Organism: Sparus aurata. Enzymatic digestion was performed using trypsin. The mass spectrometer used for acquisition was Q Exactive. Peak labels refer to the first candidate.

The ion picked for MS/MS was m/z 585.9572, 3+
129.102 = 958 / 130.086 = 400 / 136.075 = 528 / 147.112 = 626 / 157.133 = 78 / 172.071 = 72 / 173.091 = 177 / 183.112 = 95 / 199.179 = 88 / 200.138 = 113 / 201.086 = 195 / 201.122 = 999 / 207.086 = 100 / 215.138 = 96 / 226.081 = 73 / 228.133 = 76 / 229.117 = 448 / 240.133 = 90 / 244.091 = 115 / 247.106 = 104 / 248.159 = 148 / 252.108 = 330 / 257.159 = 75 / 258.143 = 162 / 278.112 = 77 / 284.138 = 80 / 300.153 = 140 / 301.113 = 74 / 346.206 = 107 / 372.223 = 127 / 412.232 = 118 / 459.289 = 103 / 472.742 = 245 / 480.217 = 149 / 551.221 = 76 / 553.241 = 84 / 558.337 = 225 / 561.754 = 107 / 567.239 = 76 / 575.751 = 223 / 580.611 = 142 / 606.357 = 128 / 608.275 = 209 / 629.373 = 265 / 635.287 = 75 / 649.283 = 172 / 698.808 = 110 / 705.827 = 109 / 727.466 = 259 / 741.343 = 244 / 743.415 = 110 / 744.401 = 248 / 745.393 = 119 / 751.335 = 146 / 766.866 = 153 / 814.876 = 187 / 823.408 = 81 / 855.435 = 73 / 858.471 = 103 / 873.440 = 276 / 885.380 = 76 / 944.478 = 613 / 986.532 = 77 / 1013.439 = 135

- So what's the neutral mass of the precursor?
  Taking the proton mass 1.00728 off the m/z and then multiplying by 3 gives 1754.850 Da.

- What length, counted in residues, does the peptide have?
  The peptide has 14 residues.

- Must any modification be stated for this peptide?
  No.

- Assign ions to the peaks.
  147.112 y1 +K
346.206 y3 +AQ
459.289 y4 +L
606.357 y5 +F
743.415 y6 +H
252.108 b2 +HN
480.217 b4 +LD
608.275 b5 +Q
885.380 b7 +YN
1013.439 b8 +Q
575.751 b9++ +H
649.283 b10++ +F
705.827 b11++ +L
741.343 b12++ +A
129.102 y1-H2O
130.086 y1-NH3
257.159 y2-H2O
258.143 y2-NH3
567.239 b9-NH3++
136.075 imm(Y)

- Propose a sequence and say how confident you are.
  HNLDQYNQHFLAQK (very high)
Probably mixed in: DLAEDAPWKK (2+), giving b2 229.117, b3 300.153, y4 558.337, y5 629.373, y6 744.401, y7 873.440, y8 944.478